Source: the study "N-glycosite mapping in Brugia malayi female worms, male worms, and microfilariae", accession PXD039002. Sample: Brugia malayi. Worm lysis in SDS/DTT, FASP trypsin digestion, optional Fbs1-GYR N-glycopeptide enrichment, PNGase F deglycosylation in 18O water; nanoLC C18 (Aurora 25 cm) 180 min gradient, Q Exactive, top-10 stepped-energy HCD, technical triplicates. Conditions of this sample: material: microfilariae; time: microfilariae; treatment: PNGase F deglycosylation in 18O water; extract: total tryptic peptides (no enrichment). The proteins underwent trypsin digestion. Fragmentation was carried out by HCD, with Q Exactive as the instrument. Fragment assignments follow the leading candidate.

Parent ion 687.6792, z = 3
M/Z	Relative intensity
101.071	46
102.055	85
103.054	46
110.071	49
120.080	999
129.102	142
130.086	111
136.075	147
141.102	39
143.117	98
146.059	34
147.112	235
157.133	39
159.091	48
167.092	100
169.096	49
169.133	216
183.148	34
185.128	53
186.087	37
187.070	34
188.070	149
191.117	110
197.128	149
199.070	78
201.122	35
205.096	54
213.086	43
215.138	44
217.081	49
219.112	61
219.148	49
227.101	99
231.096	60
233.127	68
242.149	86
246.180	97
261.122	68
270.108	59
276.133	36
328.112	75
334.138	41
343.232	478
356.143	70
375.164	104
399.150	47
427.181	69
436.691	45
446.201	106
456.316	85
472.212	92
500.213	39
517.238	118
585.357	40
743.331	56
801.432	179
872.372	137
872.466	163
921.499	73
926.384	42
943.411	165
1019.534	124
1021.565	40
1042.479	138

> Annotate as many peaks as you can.
y1 147.112 | y2 246.180 | y3 343.232 | y4 456.316 | y5 585.357 | y7 801.432 | y8 872.466 | y9 1019.534 | b2 169.096 | b4 446.201 | b5 517.238 | b7 743.331 | b8 872.372 | b9 943.411 | b10 1042.479 | y1-H2O 129.102 | y1-NH3 130.086 | b5-NH3 500.213 | b9-NH3 926.384 | a2 141.102 | int. PV-CO 169.133 | int. NA 186.087 | int. AD 187.070 | int. FA-CO 191.117 | int. PV 197.128 | int. DT-H2O 199.070 | int. TE-H2O 213.086 | int. DT 217.081 | int. FA 219.112 | int. PE 227.101 | int. TE 231.096 | int. PY-CO 233.127 | int. PY 261.122 | int. FAD 334.138 | int. PEE 356.143 | int. PYN 375.164 | int. APEE 427.181 | imm(E) 102.055 | imm(F) 120.080 | imm(Y) 136.075

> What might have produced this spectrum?
APYNAPEEAVFADTEIPVK
Match confidence: firm, 99%

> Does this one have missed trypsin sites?
Missed cleavages: none.

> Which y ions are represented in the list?
y1, y2, y3, y4, y5, y7, y8 and y9.

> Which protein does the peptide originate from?
Bm8701 (Bm8701, A0A0H5S1Y9), residues 168 to 186.